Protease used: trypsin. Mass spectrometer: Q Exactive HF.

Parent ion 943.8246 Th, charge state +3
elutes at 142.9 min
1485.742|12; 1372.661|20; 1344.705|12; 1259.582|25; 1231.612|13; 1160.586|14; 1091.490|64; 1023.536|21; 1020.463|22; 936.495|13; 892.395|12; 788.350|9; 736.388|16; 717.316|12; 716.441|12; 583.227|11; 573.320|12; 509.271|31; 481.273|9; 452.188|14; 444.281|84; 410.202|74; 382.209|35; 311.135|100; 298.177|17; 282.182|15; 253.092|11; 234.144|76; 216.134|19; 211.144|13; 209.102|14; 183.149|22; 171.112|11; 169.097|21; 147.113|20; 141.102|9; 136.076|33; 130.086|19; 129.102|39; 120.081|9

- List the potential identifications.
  {"[Gln->pyro-Glu]-QAQVVMHDQAPALIIAHSTVYEPISK": "99%"}

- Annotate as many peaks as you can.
  * 147.113 = y1
* 234.144 = y2
* 444.281 = y4
* 573.320 = y5
* 736.388 = y6
* 936.495 = y8
* 1023.536 = y9
* 1160.586 = y10
* 1231.612 = y11
* 1344.705 = y12
* 311.135 = b3
* 410.202 = b4
* 509.271 = b5
* 892.395 = b8
* 1020.463 = b9
* 1091.490 = b10
* 1259.582 = b12
* 1372.661 = b13
* 1485.742 = b14
* 129.102 = y1-H2O
* 130.086 = y1-NH3
* 216.134 = y2-H2O
* 382.209 = a4
* 481.273 = a5
* 141.102 = int(AP-CO)
* 169.097 = int(AP)
* 183.149 = int(PI-CO)
* 209.102 = int(AH)
* 211.144 = int(PI)
* 253.092 = int(HD)
* 282.182 = int(PAL)
* 298.177 = int(PIS)
* 452.188 = int(HDQA)
* 136.076 = imm Y

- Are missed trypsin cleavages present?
  No missed cleavages.

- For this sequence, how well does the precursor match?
  The calculated m/z equals 943.8250; accordingly, the error equals -0.4 ppm.

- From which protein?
  Dipeptide ABC transporter, substrate-binding protein (dppA, B4EZ87, Proteus mirabilis), residues 489 to 514.